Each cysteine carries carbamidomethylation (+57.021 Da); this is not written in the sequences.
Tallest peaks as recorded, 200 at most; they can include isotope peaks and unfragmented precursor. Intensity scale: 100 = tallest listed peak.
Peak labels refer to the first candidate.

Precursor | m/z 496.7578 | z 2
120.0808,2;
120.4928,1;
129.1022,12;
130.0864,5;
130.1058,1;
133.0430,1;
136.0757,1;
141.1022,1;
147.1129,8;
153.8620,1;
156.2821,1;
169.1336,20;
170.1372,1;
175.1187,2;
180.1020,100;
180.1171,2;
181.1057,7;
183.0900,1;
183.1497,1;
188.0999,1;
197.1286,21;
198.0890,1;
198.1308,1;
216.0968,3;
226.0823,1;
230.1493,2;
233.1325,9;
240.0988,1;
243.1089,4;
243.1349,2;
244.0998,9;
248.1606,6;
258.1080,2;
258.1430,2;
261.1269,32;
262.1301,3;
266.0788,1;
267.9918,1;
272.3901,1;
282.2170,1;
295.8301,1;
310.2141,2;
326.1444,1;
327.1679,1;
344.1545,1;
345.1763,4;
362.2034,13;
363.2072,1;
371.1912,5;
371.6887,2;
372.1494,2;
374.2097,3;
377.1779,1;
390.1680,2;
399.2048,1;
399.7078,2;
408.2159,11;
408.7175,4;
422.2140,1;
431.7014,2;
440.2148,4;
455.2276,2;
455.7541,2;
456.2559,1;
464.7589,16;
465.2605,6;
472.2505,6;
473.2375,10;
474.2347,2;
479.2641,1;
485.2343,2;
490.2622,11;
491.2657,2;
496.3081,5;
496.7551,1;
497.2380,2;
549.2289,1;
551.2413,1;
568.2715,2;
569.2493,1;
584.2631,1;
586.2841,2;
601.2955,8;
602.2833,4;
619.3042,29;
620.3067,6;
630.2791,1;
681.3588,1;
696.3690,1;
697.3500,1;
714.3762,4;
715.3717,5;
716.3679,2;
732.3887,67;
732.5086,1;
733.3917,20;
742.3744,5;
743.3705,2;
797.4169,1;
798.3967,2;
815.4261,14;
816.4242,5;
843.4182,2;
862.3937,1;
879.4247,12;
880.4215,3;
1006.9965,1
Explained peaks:
* 147.1129 = y1
* 248.1606 = y2
* 362.2034 = y3
* 490.2622 = y4
* 619.3042 = y5
* 732.3887 = y6
* 879.4247 = y7
* 440.2148 = y7^2
* 261.1269 = b2
* 374.2097 = b3
* 129.1022 = y1-H2O
* 130.0864 = y1-NH3
* 230.1493 = y2-H2O
* 345.1763 = y3-NH3
* 472.2505 = y4-H2O
* 473.2375 = y4-NH3
* 601.2955 = y5-H2O
* 602.2833 = y5-NH3
* 714.3762 = y6-H2O
* 815.4261 = y7-CH4SO
* 862.3937 = y7-NH3
* 408.2159 = y7-CH4SO^2
* 431.7014 = y7-NH3^2
* 197.1286 = b2-CH4SO
* 310.2141 = b3-CH4SO
* 681.3588 = b6-CH4SO
* 233.1325 = a2
* 464.7589 = precursor-CH4SO^2
* 496.7551 = precursor^2
* 198.0890 = internal NT-H2O
* 216.0968 = internal NT
* 240.0988 = internal EQ-H2O
* 243.1089 = internal QN
* 243.1349 = internal IE
* 258.1080 = internal EQ
* 326.1444 = internal QNT-H2O
* 344.1545 = internal QNT
* 371.1912 = internal IEQ
* 372.1494 = internal EQN
* 390.1680 = internal M(+15.99)IE
* 485.2343 = internal IEQN
* 130.1058 = y1-H2O iso1
* 198.1308 = b2-CH4SO iso1
* 262.1301 = b2 iso1
* 363.2072 = y3 iso1
* 408.7175 = y7-CH4SO^2 iso1
* 465.2605 = precursor-CH4SO^2 iso1
* 491.2657 = y4 iso1
* 620.3067 = y5 iso1
* 733.3917 = y6 iso1
* 816.4242 = y7-CH4SO iso1
* 880.4215 = y7 iso1
Candidates: {"LM(+15.99)IEQNTK": "firm, 99%"}
PTMs: oxidation on M2
Intensity explained: 65%
Cleavages seen: 7 of 7
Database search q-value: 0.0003
Protein match: Alpha-1-antitrypsin (SERPINA1, P01009)
Measured neutral mass: 991.501 Da
Termini: one end was not made by the enzyme
Order not fixed by the main ion series: none

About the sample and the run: The sample was prepared from Homo sapiens. Serum proteomes were profiled longitudinally in mother-infant dyads with HLA-conferred type 1 diabetes susceptibility, where infants were weaned to extensively hydrolyzed or regular infant formula. Maternal samples were taken in pregnancy, at delivery and postpartum, and infant samples from cord blood onward, to study feeding effects, dyad correlations and perinatal and age-related changes. Conditions of this sample: material: serum; clinical group: HLA-conferred type 1 diabetes risk; time: time of delivery. Proteolysis: trypsin. The fragmentation method was HCD, and the measurements were made on Q Exactive HF.